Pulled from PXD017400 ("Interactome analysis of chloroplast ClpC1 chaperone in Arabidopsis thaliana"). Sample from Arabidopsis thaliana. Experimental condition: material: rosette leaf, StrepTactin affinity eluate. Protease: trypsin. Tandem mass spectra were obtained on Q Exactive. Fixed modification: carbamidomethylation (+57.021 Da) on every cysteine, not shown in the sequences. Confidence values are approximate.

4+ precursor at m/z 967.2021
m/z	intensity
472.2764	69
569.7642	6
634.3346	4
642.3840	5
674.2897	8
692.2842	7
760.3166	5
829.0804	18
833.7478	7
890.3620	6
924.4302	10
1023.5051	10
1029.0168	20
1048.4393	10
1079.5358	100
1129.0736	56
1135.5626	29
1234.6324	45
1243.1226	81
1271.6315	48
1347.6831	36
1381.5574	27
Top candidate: EM[Oxidation]SKAESETGEEGPMVTESDIQHIVSSW[Dioxidation]TGIPVEK (unlikely, 35%)
Precursor neutral mass: 3864.779 Da
Peaks accounted for: 472.2764 y4; 642.3840 y6; 1135.5626 y10; 1234.6324 y11; 1029.0168 y18^2; 1079.5358 y19^2; 1129.0736 y20^2; 1243.1226 y22^2; 829.0804 y22^3; 1271.6315 y23^2; 692.2842 b6; 1381.5574 b13; 674.2897 b6-H2O; 890.3620 b8-H2O; 1048.4393 b10-H2O